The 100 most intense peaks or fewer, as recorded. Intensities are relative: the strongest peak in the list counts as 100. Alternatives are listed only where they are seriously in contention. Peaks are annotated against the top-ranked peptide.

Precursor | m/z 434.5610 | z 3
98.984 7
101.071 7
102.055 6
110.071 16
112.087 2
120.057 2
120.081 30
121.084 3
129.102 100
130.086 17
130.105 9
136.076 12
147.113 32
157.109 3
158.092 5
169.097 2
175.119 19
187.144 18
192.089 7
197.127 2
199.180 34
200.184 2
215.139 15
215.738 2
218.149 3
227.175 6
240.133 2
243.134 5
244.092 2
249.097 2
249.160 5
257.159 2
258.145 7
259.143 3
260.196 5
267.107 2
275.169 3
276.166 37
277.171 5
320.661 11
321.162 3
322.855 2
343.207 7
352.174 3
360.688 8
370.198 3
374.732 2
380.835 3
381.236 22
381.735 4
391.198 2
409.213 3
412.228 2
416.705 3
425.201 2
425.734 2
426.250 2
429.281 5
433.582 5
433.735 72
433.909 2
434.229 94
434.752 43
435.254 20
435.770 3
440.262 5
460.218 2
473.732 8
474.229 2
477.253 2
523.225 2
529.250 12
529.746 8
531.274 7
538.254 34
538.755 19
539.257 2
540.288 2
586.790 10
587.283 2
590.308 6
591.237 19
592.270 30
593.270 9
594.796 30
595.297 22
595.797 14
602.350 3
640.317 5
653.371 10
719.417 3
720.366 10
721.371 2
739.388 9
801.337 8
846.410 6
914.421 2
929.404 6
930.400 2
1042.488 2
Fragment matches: 101.071 immonium Q, 102.055 immonium E, 112.087 immonium R-NH3, 129.102 y1-H2O, 130.086 y1-NH3, 130.105 y1-H2O isotope, 147.113 y1, 199.180 a2, 200.184 a2 isotope, 227.175 b2, 257.159 y2-H2O, 258.145 y2-NH3, 275.169 y2, 409.213 y6^2, 473.732 y7^2, 474.229 y7^2 isotope, 529.250 y8-H2O^2, 538.254 y8^2, 538.755 y8^2 isotope, 539.257 y8^2 2nd isotope, 594.796 y9^2, 595.297 y9^2 isotope, 595.797 y9^2 2nd isotope
Rank 1: IIEEERQEQK
Chance of being right: 0.99
Formula: C54H92N16O21
Precursor error: -0.9 ppm

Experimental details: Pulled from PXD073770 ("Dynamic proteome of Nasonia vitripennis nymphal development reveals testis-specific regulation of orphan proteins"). The sample material stems from Nasonia vitripennis. Proteins were subjected to digestion with trypsin. The mass spectrometer used for acquisition was Q Exactive HF.